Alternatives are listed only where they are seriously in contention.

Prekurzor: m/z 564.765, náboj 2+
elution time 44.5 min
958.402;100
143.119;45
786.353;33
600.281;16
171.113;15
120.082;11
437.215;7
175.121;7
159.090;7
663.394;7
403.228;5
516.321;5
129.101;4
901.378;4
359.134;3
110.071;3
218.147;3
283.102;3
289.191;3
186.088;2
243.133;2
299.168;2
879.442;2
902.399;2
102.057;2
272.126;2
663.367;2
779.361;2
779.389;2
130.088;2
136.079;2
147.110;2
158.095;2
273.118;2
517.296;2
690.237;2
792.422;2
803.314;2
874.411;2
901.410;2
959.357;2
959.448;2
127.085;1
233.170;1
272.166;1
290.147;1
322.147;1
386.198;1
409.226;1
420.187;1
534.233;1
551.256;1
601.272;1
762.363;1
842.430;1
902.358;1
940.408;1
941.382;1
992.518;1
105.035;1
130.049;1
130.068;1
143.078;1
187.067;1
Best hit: AVGDWYFDR
Reliability: 99%
Modified residues: none | Calculated monoisotopic mass: 1127.5036 Da | Matched intensity: 74% | Backbone bonds with an ion: 7 of 8 | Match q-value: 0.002 | Measured neutral mass: 1127.515 Da | Order taken from the database: A1-V2
Explained peaks: y7+ (958.402), a2+ (143.119), y5+ (786.353), y4+ (600.281), b2+ (171.113), immonium F (120.082), y3+ (437.215), y1+ (175.121), immonium W (159.090), y6+ (901.378), int GDW (359.134), int VGD (272.126), immonium Y (136.079), y1-NH3+ (158.095), y2-NH3+ (273.118), y2+ (290.147), y3-NH3+ (420.187), y7-H2O+ (940.408), y7-NH3+ (941.382)

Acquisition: The biological material was derived from Cannabis sativa. Conditions of this sample: material: hypocotyl; treatment: control. Proteins were subjected to digestion with trypsin. Acquired on TripleTOF 6600 with CID.